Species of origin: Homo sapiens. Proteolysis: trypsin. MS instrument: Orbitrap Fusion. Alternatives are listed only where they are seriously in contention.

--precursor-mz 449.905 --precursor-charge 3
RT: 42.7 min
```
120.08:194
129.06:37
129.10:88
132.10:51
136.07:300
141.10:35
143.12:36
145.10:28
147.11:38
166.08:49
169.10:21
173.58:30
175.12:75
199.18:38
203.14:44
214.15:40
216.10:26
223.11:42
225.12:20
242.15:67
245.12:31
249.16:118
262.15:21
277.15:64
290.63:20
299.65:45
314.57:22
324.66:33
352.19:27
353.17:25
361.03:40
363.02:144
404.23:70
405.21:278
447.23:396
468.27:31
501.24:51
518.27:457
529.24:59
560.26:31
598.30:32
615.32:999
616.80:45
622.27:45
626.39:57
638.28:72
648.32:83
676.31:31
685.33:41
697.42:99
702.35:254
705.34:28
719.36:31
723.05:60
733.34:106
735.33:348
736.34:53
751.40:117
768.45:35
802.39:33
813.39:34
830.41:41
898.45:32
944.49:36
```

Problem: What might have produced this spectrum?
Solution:
#1 YLQIQSPAGQSR - secure

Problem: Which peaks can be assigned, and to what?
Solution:
- 129.06: int AG
- 136.07: immonium Y
- 141.10: int PA-CO
- 169.10: int PA
- 175.12: y1
- 214.15: int LQ-CO
- 216.10: int QS
- 242.15: int LQ
- 245.12: y2-NH3
- 249.16: a2
- 262.15: y2
- 277.15: b2
- 299.65: y6-NH3++
- 405.21: b3
- 447.23: y4
- 501.24: y5-NH3
- 518.27: y5
- 598.30: y6-NH3
- 615.32: y6
- 685.33: y7-NH3
- 702.35: y7
- 813.39: y8-NH3
- 830.41: y8